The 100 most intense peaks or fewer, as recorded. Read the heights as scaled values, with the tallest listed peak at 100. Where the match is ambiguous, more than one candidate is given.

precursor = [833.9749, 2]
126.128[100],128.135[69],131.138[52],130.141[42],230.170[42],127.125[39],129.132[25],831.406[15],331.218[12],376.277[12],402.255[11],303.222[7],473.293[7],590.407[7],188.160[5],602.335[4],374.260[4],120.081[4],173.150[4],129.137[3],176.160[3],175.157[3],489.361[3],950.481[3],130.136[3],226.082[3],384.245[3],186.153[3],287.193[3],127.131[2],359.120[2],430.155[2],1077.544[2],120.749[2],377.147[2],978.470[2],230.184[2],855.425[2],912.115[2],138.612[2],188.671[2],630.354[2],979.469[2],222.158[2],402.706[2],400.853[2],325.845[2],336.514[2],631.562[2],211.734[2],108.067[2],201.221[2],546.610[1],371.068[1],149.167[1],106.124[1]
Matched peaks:
- imm F, 120.081
- reporter, 126.128
- reporter, 127.125
- reporter, 127.131
- reporter, 128.135
- reporter, 129.132
- reporter, 129.137
- reporter, 130.136
- reporter, 130.141
- reporter, 131.138
- cleaved tag, 230.170
- a1+, 303.222
- b1+, 331.218
- internal END, 359.120
- a2+, 374.260
- y1+, 376.277
- internal NDF, 377.147
- b2-H2O+, 384.245
- b2+, 402.255
- internal AEND, 430.155
- b3+, 473.293
- y2+, 489.361
- y3+, 590.407
- b4+, 602.335
- b6+, 831.406
- a7+, 950.481
- b7+, 978.470
- b7+ iso1, 979.469
- b8+, 1077.544
Putative peptide: [TMT6plex]-TAAENDFVTLK[TMT6plex] (very strong, 99%)
Modified residues: a TMT 6/10/11-plex tag on the N-terminus and a TMT 6/10/11-plex tag on K11 | Molecular formula: C69[13C]8H125N15[15N]2O23 | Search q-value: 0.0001 | Protein: Keratin, type II cytoskeletal 2 epidermal (KRT2, P35908) | Protein's organism: Homo sapiens | Neutral mass: 1665.935 Da

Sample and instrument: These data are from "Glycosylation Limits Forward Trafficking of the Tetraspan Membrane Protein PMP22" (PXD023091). Species: Homo sapiens. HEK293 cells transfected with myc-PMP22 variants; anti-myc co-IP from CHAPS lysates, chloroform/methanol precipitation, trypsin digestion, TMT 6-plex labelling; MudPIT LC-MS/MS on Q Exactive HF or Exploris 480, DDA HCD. Experimental condition: strain: HEK293; material: cell lysate; treatment: anti-myc co-immunoprecipitation (PMP22 bait); extract: anti-myc immunoprecipitate; method: TMT 6-plex, MudPIT LC-MS/MS. Proteolytic enzyme: trypsin. MS/MS fragmentation: HCD.